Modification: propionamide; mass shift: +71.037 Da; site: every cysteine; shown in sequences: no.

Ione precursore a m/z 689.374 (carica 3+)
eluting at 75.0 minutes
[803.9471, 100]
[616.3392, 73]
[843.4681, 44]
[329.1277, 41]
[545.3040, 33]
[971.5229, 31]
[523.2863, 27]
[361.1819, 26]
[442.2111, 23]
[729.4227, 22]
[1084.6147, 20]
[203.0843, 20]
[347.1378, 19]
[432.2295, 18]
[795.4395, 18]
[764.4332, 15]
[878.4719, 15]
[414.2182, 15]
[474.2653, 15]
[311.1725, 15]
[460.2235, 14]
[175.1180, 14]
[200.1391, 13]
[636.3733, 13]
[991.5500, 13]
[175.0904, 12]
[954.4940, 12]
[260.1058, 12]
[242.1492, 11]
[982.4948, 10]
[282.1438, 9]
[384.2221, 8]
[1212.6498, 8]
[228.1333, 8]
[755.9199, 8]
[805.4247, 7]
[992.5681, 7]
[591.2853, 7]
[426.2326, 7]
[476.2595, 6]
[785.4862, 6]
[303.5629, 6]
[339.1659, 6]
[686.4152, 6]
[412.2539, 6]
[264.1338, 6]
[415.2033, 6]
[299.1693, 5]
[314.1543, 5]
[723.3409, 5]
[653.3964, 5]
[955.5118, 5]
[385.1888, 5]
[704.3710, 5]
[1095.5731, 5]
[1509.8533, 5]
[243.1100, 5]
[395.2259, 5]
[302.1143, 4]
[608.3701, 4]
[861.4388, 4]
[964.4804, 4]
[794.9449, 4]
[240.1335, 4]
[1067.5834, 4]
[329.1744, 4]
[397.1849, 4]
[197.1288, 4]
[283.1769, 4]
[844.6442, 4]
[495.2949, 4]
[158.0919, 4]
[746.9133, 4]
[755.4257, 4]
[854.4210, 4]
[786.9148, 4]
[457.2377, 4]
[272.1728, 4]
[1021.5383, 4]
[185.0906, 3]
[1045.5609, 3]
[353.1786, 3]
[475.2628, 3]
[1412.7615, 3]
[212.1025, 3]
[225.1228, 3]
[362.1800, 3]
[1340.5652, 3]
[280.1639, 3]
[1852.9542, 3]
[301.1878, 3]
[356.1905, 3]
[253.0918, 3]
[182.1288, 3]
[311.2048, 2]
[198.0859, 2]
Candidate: MAGSIPPSLQLQNLAALGER
Certainty: 0.99
Other possibilities: none close
Protein's organism: Bos taurus; Measured neutral mass: 2065.100 Da
Explained peaks: 175.1180 [y_1]; 361.1819 [y_3]; 474.2653 [y_4]; 545.3040 [y_5]; 616.3392 [y_6]; 729.4227 [y_7]; 843.4681 [y_8]; 971.5229 [y_9]; 1084.6147 [y_10]; 1212.6498 [y_11]; 1412.7615 [y_13]; 1509.8533 [y_14]; 755.4257 [y_14^2+]; 803.9471 [y_15^2+]; 203.0843 [b_2]; 260.1058 [b_3]; 347.1378 [b_4]; 460.2235 [b_5]; 982.4948 [b_10]; 1095.5731 [b_11]; 158.0919 [y_1-NH3]; 457.2377 [y_4-NH3]; 954.4940 [y_9-NH3]; 1067.5834 [y_10-NH3]; 746.9133 [y_14-NH3^2+]; 794.9449 [y_15-H2O^2+]; 795.4395 [y_15-NH3^2+]; 329.1277 [b_4-H2O]; 442.2111 [b_5-H2O]; 723.3409 [b_8-H2O]; 964.4804 [b_10-H2O]; 175.0904 [a_2]; 432.2295 [a_5]; 185.0906 [PS internal]; 200.1391 [NL-CO internal]; 228.1333 [NL internal]; 242.1492 [LQ internal]; 243.1100 [QN internal]; 264.1338 [PPS-H2O internal]; 282.1438 [PPS internal]; 299.1693 [NLA internal]; 356.1905 [LQN internal]; 395.2259 [SIPP internal]; 426.2326 [PSLQ internal]; 523.2863 [PPSLQ internal]; 636.3733 [PPSLQL internal]

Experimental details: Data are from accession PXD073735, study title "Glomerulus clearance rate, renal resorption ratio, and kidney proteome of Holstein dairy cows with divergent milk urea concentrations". Derived from Bos taurus. The sample: strain: German Holstein; material: kidney cortex and medulla; medium: total mixed ration, 15% crude protein. Enzymatic digestion was performed using trypsin. Acquired on Q Exactive HF.